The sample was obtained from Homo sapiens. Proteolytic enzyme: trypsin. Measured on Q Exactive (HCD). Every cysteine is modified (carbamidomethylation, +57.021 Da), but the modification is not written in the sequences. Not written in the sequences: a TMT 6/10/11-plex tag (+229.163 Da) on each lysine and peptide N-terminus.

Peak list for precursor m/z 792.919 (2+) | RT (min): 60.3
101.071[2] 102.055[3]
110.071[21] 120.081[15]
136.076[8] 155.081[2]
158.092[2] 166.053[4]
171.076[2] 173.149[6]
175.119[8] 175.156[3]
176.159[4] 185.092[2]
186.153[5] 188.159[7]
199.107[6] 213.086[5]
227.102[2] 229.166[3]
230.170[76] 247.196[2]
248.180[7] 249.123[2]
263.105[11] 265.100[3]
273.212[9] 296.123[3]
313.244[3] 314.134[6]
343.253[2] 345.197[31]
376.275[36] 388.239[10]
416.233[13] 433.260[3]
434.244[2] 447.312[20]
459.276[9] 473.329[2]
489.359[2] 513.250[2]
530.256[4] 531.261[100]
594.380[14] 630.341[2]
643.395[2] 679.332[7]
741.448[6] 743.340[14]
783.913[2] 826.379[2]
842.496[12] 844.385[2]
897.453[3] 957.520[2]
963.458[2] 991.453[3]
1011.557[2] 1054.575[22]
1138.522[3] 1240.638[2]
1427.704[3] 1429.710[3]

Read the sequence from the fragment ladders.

Precursor m/z 792.919, charge 2+, neutral mass 1583.823 Da.

y series (read from the C-terminus; start 19.018, water plus a proton):
y1 376.275: +357.257 = K(+229.16)
y2 447.312: +71.037 = A
y3 594.380: +147.068 = F
y4 741.448: +147.068 = F
y5 842.496: +101.048 = T
y6 957.520: +115.024 = D
y7 1054.575: +97.055 = P
y? 1240.638: +186.063 = possibly W, or A + D, or E + G (order not shown)
What remains between the final y ion and the whole peptide (MH+)? 344.19 = D with the terminal +229.16

b series from the N-terminal end, starting value H+ (1.007):
b1 345.197: +344.190 = D with the terminal +229.16
b2 416.233: +71.036 = A
b3 531.261: +115.028 = D
b5 743.340: +212.079 = possibly D + P (order not shown)
b6 844.385: +101.045 = T
b7 991.453: +147.068 = F
b8 1138.522: +147.069 = F
Subtracting water and the last b ion from MH+: 428.30 = possibly A + K(+229.16) (order not shown)

The matching sequence is DADPDTFFAK, which has a calculated mass of 1583.824 Da.

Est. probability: 99%
Fragment matches: [(120.081, "imm F"), (185.092, "int(DP-CO)"), (213.086, "int(DP)"), (230.170, "cleaved tag"), (249.123, "int(TF)"), (296.123, "int(PDT-H2O)"), (314.134, "int(PDT)"), (345.197, "b1"), (376.275, "y1"), (388.239, "a2"), (416.233, "b2"), (447.312, "y2"), (513.250, "b3-H2O"), (531.261, "b3"), (594.380, "y3"), (741.448, "y4"), (743.340, "b5"), (783.913, "precursor-H2O(2+)"), (826.379, "b6-H2O"), (842.496, "y5"), (844.385, "b6"), (957.520, "y6"), (963.458, "a7"), (991.453, "b7"), (1054.575, "y7"), (1138.522, "b8"), (1240.638, "y9")]